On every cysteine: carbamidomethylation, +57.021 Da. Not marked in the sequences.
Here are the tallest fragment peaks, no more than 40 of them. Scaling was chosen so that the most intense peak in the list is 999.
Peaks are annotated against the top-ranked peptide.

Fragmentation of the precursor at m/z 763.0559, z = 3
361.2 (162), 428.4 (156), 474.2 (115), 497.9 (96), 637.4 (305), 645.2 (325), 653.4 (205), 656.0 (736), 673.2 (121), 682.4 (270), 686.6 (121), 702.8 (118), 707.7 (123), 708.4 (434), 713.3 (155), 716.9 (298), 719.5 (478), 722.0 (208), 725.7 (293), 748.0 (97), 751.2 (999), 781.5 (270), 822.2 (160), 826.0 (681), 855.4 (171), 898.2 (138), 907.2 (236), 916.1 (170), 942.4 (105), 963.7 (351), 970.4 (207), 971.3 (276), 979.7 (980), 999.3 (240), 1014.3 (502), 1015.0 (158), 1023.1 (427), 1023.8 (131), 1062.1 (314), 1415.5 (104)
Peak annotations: y3 361.2; y7++ 428.4; y4 474.2; b5 497.9; y5 637.4; b6 645.2; y18+++ 653.4; b13++ 673.2; y19+++ 682.4; y12++ 686.6; b14-H2O++ 707.7; y6 708.4; b14++ 716.9; y13++ 722.0; y20+++ 725.7; b15-H2O++ 781.5; y15++ 822.2; b16++ 826.0; y7 855.4; b9-H2O or b17-H2O++ 898.2; b17++ 907.2; y8 942.4; b18++ 963.7; y18-H2O++ 970.4; y18++ 979.7; y9 999.3; y19++ 1023.1; b20-H2O++ 1062.1
Best hit: [Acetyl]-AESPAFLSAKDEGSFAYLTIK, very strong, 99%
Modifications: acetylation on the N-terminus | Molecular formula: C105H159N23O34 | Calculated monoisotopic mass: 2286.1420 Da | Intensity explained: 66% | Bond coverage: 14 of 20 | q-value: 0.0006 | Protein's organism: Mus musculus | Neutral mass: 2286.146 Da | Residues the ladder does not order: P4-A5, L7-S8, K10-E12, T19-K21

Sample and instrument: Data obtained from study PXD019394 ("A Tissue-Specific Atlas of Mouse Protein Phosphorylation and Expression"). Organism: Mus musculus. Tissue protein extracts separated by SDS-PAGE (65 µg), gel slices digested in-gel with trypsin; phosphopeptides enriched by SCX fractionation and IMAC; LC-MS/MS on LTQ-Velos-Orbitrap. Sample details: run type: fraction series; material: testis; extract: phosphopeptides, SCX-IMAC enrichment; fraction: 5. The sample was digested using trypsin. Fragmentation = CID. Low-resolution MS/MS; allow 0.5 m/z on fragment masses.